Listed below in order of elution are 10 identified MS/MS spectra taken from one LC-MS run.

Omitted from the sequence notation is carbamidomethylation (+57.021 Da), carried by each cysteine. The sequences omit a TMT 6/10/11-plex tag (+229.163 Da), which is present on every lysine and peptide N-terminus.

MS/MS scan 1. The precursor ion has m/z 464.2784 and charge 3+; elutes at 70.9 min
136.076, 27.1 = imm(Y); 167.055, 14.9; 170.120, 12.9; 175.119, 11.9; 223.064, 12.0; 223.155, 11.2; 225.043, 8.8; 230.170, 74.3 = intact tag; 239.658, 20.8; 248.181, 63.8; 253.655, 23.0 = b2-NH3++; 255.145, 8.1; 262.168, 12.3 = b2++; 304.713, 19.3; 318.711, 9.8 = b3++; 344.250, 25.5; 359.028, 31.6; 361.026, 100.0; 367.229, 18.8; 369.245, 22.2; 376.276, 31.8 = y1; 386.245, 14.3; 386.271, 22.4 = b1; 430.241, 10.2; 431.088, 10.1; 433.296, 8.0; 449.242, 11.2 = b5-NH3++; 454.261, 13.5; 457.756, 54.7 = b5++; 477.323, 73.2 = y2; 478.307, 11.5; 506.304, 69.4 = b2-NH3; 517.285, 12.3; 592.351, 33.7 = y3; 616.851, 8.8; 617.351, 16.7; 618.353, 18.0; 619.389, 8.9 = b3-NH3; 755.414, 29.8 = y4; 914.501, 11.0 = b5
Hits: {"RHIYDTK": "99%"}
Intensity explained: 49%; Bonds covered: 6 of 6; Source protein: Calponin-2 (CNN2, Q99439); Organism: Homo sapiens

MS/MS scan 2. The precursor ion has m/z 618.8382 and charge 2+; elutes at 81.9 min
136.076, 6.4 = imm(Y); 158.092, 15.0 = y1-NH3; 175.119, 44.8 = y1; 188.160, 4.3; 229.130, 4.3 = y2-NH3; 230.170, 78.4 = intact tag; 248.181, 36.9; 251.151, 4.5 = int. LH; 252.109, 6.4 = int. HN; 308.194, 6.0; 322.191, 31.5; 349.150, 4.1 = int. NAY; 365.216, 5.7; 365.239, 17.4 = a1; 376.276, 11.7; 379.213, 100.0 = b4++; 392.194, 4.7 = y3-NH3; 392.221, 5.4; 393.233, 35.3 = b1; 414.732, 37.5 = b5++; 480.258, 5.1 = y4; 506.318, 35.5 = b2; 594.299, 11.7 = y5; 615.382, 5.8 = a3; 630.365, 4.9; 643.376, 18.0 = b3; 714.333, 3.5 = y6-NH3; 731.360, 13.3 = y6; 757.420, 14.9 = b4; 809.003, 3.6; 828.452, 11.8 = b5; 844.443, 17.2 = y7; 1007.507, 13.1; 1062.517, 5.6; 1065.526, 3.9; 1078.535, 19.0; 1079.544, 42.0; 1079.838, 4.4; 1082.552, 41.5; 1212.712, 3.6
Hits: {"YLHNAYAR": "99%"}
Intensity explained: 67%; Bonds covered: 6 of 7; Source protein: Chloride intracellular channel protein 2 (CLIC2, O15247); Organism: Homo sapiens

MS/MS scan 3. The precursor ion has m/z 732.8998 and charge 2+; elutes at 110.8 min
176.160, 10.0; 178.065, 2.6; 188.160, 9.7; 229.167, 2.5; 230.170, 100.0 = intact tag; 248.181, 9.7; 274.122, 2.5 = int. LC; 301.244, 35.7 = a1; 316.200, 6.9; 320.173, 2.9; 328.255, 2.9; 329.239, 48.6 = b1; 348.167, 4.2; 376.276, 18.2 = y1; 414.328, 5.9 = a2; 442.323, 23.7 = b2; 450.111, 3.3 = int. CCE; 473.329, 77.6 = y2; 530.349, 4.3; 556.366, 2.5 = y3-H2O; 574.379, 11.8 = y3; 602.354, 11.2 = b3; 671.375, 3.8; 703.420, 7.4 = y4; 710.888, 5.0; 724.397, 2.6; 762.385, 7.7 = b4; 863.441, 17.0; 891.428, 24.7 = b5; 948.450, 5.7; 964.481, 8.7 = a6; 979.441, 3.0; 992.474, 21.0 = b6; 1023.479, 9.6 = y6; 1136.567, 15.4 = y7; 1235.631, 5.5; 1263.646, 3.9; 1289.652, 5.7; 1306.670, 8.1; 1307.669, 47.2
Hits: {"VLCCETPK": "99%"}
Intensity explained: 73%; Bonds covered: 7 of 7; Source protein: Mucin-5AC (MUC5AC, P98088); Organism: Homo sapiens

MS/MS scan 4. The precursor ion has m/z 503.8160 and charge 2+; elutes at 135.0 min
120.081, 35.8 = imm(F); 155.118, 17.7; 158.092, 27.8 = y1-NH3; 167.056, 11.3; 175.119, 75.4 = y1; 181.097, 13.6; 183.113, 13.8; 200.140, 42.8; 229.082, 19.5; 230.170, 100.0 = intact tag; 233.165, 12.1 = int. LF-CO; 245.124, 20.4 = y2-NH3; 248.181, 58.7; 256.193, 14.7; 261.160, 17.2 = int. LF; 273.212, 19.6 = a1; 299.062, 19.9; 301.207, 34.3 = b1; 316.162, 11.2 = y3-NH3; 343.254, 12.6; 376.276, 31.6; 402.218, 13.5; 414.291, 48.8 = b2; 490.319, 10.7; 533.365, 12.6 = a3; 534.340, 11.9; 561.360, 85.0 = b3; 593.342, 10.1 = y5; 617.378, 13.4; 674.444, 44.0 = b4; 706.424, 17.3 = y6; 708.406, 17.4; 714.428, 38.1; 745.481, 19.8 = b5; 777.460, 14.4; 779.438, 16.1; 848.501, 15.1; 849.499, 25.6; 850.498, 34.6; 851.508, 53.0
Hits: {"ALFLASR": "99%"}
Intensity explained: 53%; Bonds covered: 6 of 6; Source protein: Integrin alpha-5 (ITGA5, P08648); Organism: Homo sapiens

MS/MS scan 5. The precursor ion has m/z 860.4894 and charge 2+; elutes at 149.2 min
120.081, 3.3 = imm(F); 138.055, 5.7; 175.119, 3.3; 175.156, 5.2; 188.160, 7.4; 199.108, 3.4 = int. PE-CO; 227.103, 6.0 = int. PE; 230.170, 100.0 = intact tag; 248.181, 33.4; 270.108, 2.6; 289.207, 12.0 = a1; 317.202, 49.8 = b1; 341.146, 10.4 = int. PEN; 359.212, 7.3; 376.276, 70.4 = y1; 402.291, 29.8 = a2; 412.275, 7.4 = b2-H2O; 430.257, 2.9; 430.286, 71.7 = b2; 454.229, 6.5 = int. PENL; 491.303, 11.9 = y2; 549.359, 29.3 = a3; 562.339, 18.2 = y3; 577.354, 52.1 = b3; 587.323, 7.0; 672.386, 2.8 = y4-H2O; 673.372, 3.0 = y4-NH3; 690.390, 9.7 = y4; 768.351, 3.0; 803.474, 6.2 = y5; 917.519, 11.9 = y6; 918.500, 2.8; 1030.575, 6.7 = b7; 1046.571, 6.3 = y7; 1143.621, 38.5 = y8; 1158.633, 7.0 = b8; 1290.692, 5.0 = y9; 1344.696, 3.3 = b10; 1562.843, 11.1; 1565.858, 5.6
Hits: {"SLFPENLQADK": "99%"}
Intensity explained: 86%; Bonds covered: 10 of 10; Source protein: Unconventional myosin-Ie (MYO1E, Q12965); Organism: Homo sapiens

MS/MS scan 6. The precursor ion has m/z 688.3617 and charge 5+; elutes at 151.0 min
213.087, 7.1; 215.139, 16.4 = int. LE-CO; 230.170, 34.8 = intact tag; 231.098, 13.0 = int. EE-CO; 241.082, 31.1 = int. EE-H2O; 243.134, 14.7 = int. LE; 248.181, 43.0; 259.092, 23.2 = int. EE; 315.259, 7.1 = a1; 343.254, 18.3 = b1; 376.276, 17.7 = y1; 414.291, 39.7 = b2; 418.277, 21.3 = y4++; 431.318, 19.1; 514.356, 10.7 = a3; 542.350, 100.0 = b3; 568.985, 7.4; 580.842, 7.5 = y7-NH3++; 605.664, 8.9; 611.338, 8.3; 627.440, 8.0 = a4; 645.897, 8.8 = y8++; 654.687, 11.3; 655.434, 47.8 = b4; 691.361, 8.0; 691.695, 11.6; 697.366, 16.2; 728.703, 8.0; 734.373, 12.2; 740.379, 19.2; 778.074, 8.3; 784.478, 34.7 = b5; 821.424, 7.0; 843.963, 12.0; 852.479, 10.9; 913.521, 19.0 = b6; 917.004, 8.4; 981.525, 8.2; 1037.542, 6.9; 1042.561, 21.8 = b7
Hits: {"IAQLEEELEEEQSNM[Oxidation]ELLNDRFRK": "90%"}
Intensity explained: 67%; Bonds covered: 10 of 23; Source protein: Myosin-10 (MYH10, P35580); Organism: Homo sapiens

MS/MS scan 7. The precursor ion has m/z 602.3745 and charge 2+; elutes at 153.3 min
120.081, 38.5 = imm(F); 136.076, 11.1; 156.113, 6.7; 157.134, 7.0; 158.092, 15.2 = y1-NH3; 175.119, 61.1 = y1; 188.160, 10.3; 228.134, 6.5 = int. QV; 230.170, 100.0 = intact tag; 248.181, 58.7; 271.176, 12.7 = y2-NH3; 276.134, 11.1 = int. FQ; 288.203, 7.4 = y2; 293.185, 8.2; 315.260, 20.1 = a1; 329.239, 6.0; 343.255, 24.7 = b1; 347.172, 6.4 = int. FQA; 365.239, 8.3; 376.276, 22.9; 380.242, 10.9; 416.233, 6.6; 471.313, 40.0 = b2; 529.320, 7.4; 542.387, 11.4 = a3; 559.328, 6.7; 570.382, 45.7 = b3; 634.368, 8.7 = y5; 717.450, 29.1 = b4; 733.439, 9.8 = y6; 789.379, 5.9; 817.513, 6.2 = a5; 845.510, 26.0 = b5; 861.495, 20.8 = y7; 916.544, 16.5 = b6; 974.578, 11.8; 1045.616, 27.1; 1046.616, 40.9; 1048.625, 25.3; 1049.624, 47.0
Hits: {"LQVFQALR": "99%"}
Intensity explained: 61%; Bonds covered: 7 of 7; Source protein: GDH/6PGL endoplasmic bifunctional protein (H6PD, O95479); Organism: Homo sapiens

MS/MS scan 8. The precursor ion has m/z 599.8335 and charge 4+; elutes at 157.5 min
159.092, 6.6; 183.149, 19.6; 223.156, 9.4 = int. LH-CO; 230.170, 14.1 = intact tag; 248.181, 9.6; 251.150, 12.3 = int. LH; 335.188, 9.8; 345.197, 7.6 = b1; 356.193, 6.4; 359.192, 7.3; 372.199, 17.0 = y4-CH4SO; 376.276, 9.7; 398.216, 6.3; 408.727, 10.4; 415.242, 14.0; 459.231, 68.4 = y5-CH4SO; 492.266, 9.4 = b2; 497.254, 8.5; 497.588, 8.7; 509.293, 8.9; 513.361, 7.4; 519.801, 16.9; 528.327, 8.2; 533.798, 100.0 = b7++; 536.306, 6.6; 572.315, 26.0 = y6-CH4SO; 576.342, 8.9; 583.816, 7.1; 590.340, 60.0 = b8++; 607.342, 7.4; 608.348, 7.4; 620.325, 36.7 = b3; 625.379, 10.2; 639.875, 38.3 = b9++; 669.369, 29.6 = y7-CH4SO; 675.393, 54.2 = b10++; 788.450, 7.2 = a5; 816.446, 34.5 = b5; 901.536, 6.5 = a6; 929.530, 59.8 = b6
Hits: {"DFQPVLHLVALNSPLSGGM[Oxidation]R": "90%"}
Intensity explained: 74%; Bonds covered: 9 of 19; Source protein: Collagen alpha-1(XVIII) chain (COL18A1, P39060); Organism: Homo sapiens

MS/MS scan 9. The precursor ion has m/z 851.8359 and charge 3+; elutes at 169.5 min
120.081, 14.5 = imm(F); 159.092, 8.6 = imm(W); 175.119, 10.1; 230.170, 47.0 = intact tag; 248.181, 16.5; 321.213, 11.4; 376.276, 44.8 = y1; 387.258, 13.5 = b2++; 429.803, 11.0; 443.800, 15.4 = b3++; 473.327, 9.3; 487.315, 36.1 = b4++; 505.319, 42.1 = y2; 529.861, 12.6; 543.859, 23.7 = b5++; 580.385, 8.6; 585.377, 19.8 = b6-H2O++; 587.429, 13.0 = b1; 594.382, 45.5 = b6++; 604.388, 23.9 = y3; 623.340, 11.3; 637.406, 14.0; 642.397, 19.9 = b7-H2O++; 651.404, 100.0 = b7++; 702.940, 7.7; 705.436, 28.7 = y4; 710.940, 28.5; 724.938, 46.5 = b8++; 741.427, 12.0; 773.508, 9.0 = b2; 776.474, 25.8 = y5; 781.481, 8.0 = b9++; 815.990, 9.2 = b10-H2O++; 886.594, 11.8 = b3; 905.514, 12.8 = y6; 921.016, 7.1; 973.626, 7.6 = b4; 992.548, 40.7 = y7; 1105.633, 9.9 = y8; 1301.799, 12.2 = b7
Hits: {"KWISLTNFISEATVEK": "99%"}
Intensity explained: 81%; Bonds covered: 15 of 15; Source protein: Protein AAR2 homolog (AAR2, Q9Y312); Organism: Homo sapiens

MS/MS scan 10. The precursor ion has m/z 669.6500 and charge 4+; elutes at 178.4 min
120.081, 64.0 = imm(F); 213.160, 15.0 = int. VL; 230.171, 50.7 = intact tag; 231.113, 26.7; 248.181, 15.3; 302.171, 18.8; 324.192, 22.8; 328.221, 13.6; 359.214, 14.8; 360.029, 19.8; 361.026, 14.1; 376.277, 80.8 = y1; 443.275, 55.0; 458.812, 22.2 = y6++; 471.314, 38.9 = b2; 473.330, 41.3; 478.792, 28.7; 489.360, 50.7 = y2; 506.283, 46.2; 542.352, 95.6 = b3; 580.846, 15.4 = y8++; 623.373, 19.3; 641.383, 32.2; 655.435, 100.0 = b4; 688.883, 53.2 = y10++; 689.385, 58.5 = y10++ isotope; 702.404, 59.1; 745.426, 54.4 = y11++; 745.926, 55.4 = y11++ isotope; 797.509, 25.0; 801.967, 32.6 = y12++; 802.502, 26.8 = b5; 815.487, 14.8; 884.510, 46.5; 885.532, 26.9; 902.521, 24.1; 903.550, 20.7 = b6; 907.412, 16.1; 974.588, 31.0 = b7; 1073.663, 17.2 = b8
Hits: {"LQALFTAVLLSEEDRATVLK": "99%"}
Intensity explained: 60%; Bonds covered: 13 of 19; Source protein: DNA-directed RNA polymerase, mitochondrial (POLRMT, O00411); Organism: Homo sapiens

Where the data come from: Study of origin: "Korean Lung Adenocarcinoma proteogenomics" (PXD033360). The sample originates from Homo sapiens. Experimental condition: material: lung tissue; clinical group: never-smoker lung adenocarcinoma without EGFR or ALK alteration; extract: tryptic peptides, high-pH reversed-phase fraction, global proteome; fraction: 4. Proteins were digested with trypsin. Instrument and fragmentation method: Q Exactive, HCD.